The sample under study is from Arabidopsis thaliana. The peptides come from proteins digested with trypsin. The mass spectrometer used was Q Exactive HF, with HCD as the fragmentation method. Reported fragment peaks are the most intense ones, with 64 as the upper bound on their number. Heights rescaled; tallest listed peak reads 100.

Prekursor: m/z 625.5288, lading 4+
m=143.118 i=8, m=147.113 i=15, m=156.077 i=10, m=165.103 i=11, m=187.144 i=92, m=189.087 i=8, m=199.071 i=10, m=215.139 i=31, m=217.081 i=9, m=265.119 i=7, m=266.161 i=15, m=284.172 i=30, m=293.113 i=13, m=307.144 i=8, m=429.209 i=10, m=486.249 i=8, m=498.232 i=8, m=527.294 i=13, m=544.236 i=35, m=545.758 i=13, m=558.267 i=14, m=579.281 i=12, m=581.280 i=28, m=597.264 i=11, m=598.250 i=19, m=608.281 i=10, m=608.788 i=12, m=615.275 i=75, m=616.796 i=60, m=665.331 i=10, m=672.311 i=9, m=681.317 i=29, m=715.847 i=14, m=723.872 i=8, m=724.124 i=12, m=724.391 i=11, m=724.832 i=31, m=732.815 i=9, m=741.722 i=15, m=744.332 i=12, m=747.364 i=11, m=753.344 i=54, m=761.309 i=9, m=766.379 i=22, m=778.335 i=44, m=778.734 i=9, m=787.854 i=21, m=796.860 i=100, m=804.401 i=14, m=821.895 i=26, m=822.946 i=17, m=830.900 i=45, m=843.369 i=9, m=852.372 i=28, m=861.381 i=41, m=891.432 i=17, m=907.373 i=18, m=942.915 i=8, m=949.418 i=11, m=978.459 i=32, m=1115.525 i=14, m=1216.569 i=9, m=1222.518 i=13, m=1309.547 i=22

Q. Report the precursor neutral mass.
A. The value is 2498.086 Da, the product of (m/z − 1.00728) and 4.

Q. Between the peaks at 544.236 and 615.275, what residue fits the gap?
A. The difference is 71.039, which corresponds to alanine (A), residue mass 71.037.

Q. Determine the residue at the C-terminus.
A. Lysine, i.e. K.

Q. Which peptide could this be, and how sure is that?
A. DKANDAYESGSEAAGRFDEAMHK
Probability correct: 0.99

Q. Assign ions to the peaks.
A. 796.86 y15(2+), 615.28 b6, 616.80 y11(2+), 753.34 y14(2+), 778.34 b7, 861.38 y16(2+), 544.24 b5, 724.83 y13(2+), 284.17 y2, 681.32 y12(2+), 581.28 y10(2+), 852.37 y16-H2O(2+), 787.85 y15-H2O(2+), 598.25 b6-NH3, 907.37 b8, 266.16 y2-H2O, 147.11 y1, 293.11 YE internal, 545.76 y9(2+), 744.33 y14-H2O(2+), 608.79 y11-NH3(2+) 13C, 597.26 b6-H2O, 429.21 b4, 608.28 y11-NH3(2+), 199.07 ES-H2O internal, 217.08 ES internal, 761.31 b7-NH3, 672.31 y12-H2O(2+), 189.09 ES-CO internal, 486.25 y4, 265.12 YE-CO internal

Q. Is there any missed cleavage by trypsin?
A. Cleavage was missed after K2 and R16, for a total of 2.

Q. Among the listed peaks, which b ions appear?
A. b4, b5, b6, b7 and b8.

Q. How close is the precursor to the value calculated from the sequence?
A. The theoretical m/z is 625.5265, which gives an error of +3.7 ppm.